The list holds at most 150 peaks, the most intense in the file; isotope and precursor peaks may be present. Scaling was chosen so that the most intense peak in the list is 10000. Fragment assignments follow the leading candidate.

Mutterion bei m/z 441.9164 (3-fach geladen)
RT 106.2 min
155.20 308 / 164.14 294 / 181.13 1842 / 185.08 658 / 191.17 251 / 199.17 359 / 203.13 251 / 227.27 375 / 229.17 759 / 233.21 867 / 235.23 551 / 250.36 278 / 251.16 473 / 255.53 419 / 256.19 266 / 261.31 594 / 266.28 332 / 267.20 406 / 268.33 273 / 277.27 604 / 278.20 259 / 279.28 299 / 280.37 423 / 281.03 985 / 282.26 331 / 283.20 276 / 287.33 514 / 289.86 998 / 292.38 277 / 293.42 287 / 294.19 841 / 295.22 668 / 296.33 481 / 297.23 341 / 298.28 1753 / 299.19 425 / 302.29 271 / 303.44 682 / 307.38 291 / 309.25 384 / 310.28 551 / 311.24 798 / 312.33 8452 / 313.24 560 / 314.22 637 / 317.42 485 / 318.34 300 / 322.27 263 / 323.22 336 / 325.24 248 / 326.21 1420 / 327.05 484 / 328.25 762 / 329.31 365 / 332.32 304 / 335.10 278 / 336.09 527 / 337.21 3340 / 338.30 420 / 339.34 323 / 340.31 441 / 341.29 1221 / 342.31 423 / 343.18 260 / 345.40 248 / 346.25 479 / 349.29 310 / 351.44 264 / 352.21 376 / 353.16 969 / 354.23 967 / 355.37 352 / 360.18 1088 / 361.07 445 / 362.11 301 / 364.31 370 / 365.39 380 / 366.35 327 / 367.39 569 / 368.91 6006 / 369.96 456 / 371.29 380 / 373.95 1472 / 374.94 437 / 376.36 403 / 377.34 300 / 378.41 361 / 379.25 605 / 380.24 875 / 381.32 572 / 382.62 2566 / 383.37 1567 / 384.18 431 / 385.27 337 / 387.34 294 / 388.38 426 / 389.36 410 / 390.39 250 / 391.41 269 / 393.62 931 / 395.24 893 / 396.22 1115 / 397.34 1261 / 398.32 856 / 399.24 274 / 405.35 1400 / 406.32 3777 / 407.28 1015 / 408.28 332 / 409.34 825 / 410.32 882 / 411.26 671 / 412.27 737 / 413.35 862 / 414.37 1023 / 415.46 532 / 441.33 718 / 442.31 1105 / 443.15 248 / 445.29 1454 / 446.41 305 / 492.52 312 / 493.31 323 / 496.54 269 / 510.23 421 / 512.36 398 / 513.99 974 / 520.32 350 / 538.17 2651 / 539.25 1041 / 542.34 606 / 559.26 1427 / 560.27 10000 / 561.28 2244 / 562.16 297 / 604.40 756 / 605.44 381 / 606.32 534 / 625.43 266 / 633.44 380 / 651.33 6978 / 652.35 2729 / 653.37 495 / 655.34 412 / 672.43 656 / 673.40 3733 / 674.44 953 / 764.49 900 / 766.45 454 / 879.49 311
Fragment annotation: {"185.08": "y1", "298.28": "y2", "326.21": "b6(2+)", "337.21": "y5(2+)", "373.95": "b7-H2O(2+)", "382.62": "b7(2+)", "393.62": "y6(2+)", "445.29": "y3", "446.41": "y3 iso1", "513.99": "b9(2+)", "538.17": "b5", "539.25": "b5 iso1", "560.27": "y4", "561.28": "y4 iso1", "651.33": "b6", "652.35": "b6 iso1", "673.40": "y5", "674.44": "y5 iso1", "764.49": "b7", "879.49": "b8"}
Putative peptide: SAHEIILDFIR(+10), probability 99%
Modifications: a heavy SILAC label on R11 | Calculated mass: 1322.7222 Da | Precursor mass error: +3.9 ppm | Matched intensity: 35% | Backbone bonds with an ion: 6 of 10 | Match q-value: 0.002 | Protein's organism: Homo sapiens | Observed mass: 1322.727 Da

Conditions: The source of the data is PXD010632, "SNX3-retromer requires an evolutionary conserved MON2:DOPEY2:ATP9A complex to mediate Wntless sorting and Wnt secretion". The specimen is from Homo sapiens. Experimental condition: strain: RPE-1; material: cell lysate; extract: GFP nanotrap immunoprecipitation; silac channels: GFP (light), GFP-SNX3 (medium), GFP-SNX12 (heavy). Digestion of the proteins employed trypsin. These are CID spectra acquired on LTQ Orbitrap Velos. MS2 resolution: low (0.5 m/z tolerance).